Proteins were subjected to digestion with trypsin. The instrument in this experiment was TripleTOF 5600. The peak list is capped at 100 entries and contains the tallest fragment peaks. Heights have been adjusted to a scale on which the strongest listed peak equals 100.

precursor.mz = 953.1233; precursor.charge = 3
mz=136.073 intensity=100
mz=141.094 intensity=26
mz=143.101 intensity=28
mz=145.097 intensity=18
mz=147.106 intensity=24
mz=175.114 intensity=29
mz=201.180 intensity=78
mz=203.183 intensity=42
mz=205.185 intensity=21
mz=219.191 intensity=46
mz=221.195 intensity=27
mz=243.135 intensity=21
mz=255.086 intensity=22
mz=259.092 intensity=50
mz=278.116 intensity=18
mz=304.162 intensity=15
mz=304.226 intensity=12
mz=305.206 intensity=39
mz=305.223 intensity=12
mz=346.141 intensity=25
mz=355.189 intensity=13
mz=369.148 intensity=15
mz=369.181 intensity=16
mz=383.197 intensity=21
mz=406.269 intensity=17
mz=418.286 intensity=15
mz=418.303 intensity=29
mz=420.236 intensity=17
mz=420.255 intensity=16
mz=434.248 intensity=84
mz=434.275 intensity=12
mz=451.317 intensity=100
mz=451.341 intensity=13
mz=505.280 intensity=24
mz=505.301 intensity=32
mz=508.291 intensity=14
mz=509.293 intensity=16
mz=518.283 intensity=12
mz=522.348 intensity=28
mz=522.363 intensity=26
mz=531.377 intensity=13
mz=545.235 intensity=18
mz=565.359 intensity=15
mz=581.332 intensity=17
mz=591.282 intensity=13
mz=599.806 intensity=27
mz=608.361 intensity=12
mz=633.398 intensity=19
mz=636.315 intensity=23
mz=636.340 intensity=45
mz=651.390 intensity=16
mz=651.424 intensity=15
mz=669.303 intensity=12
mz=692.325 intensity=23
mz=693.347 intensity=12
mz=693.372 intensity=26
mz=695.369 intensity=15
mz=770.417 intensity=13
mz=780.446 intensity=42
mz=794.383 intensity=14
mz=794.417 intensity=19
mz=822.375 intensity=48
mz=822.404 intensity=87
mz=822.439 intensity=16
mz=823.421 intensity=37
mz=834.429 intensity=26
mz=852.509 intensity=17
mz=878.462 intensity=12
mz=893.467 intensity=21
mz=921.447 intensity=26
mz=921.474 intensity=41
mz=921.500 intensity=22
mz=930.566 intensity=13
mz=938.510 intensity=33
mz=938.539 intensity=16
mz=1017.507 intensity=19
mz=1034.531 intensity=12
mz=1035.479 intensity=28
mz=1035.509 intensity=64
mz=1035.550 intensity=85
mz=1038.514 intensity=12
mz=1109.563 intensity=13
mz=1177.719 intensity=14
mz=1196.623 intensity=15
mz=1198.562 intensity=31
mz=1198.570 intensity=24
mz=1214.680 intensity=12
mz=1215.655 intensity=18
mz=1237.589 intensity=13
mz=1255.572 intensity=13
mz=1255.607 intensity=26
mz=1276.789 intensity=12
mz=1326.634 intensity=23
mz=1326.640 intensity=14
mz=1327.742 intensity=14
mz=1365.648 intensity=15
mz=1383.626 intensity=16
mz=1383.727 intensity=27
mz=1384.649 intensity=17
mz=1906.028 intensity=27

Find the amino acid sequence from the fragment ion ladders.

The precursor m/z of 953.1233 at charge 3+ translates to a neutral mass of 2856.348 Da.

Beginning at water plus a proton (19.018), read the y ions from the C-terminus:
y1 451.317: +432.299 = K(+304.21)
y2 522.348: +71.031 = A
y3 651.390: +129.042 = E
y4 780.446: +129.056 = E
y6 938.510: +158.064 = possibly A + S, or G + T
Step from the last y ion to MH+: 1918.85 = a stretch of undetermined residues

The b ions, taken from the N-terminus, build up from a proton (1.007):
b1 434.248: +433.241 = E with the terminal +304.21
b2 505.301: +71.053 = A
b3 636.340: +131.039 = M
b4 693.347: +57.007 = G
b5 822.404: +129.057 = E
b6 921.474: +99.070 = V
b7 1035.509: +114.035 = N
b8 1198.570: +163.061 = Y
b9 1255.607: +57.037 = G
b10 1326.634: +71.027 = A

Between the cleavages of b 1326.634 and y 938.510, by the precursor mass: 593.22 = a stretch of undetermined residues

Putting the steps together: (+304.21)-EAMGEVNYGA{593.22}{158.064}EEAK(+304.21). This is not a full sequence.

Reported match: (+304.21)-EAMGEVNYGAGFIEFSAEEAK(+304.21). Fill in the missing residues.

GFIEF accounts for the 593.22 gap (calc. 593.285).
SA accounts for the 158.064 gap (calc. 158.069).
Whole peptide: calculated 2856.410 Da, measured 2856.348.

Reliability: high
Explained peaks: 451.317 [y1], 522.348 [y2], 651.390 [y3], 780.446 [y4], 938.510 [y6], 434.248 [b1], 505.301 [b2], 636.340 [b3], 693.347 [b4], 822.404 [b5], 921.474 [b6], 1035.509 [b7], 1198.570 [b8], 1255.607 [b9], 1326.634 [b10], 1383.626 [b11], 633.398 [y3-H2O], 1196.623 [y8-H2O], 1017.507 [b7-H2O], 1237.589 [b9-H2O], 1365.648 [b11-H2O], 893.467 [a6], 136.073 [immonium Y]